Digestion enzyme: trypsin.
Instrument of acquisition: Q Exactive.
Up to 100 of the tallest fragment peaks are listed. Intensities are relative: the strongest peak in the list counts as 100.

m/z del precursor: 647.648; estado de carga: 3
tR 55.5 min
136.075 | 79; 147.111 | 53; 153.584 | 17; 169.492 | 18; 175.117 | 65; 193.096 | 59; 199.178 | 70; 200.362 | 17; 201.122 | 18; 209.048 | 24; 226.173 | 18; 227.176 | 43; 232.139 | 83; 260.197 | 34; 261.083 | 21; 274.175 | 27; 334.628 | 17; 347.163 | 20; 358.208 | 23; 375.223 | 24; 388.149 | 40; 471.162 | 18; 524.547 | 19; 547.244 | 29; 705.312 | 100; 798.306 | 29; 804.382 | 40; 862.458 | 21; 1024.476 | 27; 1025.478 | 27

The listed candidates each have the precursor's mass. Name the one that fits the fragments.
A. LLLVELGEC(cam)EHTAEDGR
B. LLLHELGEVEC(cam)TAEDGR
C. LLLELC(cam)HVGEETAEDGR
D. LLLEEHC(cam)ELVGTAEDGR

D - LLLEEHC(cam)ELVGTAEDGR.

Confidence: firm
Matched peaks: y1+ = 175.117 | y2+ = 232.139 | y3+ = 347.163 | y5+ = 547.244 | y7+ = 705.312 | y8+ = 804.382 | b2+ = 227.176 | b8+ = 1024.476 | a2+ = 199.178 | b8+ isotope = 1025.478